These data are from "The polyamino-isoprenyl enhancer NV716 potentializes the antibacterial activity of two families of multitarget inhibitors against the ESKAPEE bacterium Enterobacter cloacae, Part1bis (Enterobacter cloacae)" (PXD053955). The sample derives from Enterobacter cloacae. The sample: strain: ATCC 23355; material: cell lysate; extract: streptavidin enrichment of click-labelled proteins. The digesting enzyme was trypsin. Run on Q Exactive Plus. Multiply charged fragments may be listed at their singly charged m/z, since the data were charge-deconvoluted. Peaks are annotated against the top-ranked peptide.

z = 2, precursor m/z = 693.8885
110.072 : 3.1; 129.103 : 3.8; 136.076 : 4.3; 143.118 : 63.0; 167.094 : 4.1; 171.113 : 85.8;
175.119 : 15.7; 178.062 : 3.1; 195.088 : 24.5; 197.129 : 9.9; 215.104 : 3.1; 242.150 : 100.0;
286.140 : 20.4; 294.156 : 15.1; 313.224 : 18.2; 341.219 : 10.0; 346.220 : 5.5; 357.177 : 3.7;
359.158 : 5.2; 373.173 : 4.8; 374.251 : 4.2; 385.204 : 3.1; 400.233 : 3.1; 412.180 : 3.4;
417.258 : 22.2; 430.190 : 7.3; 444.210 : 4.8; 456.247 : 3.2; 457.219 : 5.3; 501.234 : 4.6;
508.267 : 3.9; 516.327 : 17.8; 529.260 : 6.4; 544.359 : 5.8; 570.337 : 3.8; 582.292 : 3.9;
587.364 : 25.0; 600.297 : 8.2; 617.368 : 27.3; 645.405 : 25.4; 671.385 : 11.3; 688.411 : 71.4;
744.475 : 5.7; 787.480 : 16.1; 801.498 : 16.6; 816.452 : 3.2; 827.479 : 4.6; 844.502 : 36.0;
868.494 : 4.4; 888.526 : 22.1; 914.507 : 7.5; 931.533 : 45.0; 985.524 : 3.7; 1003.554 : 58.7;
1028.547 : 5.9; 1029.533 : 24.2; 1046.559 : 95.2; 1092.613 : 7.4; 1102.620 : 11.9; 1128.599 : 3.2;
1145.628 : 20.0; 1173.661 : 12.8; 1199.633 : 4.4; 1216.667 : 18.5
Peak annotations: b3 = 242.150, y10 = 1046.559, b2 = 171.113, y6 = 688.411, a2 = 143.118, y9 = 931.533, y8 = 844.502, y5 = 587.364, y10-NH3 = 1029.533, y3 = 417.258, AVD internal = 286.140, y11 = 1145.628, y12 = 1216.667, a4 = 313.224, y4 = 516.327, y7 = 787.480, y1 = 175.119, y6-NH3 = 671.385, b4 = 341.219, b7 = 600.297, y9-NH3 = 914.507, y10-H2O = 1028.547, y2 = 346.220, VDSG internal = 359.158, AVDS internal = 373.173, y8-NH3 = 827.479, y12-NH3 = 1199.633, b7-H2O = 582.292, y5-NH3 = 570.337, b5 = 456.247, y11-NH3 = 1128.599, VD internal = 215.104, y3-NH3 = 400.233
Match: AVAVDSGVTAVAK[+43.0058]R 90%
PTMs: carbamylation on K13 | Chemical formula: C58H103N19O20 | Theoretical neutral mass: 1385.7627 Da | Intensity explained: 71% | Bond coverage: 12 of 13 | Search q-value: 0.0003 | Precursor neutral mass: 1385.762 Da | Order taken from the database: A1-V2